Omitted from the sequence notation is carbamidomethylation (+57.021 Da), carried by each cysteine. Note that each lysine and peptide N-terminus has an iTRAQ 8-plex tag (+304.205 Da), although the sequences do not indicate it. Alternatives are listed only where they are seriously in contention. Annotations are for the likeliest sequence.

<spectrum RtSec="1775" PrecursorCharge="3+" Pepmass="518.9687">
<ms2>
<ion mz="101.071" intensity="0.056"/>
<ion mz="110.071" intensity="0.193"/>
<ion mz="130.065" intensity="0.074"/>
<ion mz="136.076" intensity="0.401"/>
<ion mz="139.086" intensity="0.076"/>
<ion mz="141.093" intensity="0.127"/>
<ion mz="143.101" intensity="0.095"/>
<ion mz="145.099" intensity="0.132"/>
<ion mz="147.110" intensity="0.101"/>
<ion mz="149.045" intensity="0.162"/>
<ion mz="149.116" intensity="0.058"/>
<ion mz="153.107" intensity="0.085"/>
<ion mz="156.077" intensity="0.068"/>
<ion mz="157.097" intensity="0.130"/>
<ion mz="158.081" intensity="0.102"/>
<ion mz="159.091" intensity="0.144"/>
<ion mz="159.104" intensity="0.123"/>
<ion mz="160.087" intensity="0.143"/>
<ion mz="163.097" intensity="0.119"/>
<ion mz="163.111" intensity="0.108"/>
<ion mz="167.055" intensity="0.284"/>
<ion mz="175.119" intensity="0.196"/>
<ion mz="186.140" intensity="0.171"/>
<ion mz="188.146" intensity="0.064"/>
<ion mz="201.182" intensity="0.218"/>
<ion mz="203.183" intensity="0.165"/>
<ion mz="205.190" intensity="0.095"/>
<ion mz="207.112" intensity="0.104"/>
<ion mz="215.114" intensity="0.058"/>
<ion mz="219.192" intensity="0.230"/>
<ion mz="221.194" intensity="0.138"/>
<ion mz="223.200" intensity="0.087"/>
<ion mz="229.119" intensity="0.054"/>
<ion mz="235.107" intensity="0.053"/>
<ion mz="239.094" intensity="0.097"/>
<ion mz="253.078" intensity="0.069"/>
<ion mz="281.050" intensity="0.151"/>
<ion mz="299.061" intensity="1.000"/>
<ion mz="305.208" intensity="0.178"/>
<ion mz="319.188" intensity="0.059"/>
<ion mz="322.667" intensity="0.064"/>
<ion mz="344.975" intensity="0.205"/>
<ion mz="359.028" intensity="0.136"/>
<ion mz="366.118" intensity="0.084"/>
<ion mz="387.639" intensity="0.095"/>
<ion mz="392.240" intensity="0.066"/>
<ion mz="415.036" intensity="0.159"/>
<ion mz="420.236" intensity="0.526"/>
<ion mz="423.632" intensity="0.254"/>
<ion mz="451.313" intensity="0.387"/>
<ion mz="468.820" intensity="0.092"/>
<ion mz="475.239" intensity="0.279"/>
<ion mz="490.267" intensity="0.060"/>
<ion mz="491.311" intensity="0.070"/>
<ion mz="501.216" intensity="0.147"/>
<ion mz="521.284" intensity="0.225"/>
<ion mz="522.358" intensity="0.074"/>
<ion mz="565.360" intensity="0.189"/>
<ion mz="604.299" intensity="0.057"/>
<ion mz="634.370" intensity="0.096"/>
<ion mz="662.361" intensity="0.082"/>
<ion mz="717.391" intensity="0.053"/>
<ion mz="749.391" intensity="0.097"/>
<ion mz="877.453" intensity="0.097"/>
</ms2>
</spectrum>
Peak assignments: y(1) = 451.313 | y(2) = 565.360 | b(1) = 392.240 | b(2) = 521.284 | b(3) = 634.370 | b(4) = 749.391 | b(5) = 877.453 | immonium Q = 101.071 | tag ion = 305.208
Best match: SEIDQLNK (probable, 90%)
Formula: C53[13C]14H115N17[15N]2O22; Precursor mass error: -2.0 ppm; Cleavages seen: 7 of 7; Precursor neutral mass: 1553.884 Da; Residues the ladder does not order: none

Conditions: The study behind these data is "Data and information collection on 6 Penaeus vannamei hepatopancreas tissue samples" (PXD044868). Sample organism: Penaeus vannamei. Experimental condition: material: hepatopancreas; treatment: white spot syndrome virus infection; time: 12 h post infection. The proteins underwent trypsin digestion. Instrument for these spectra: Q Exactive HF.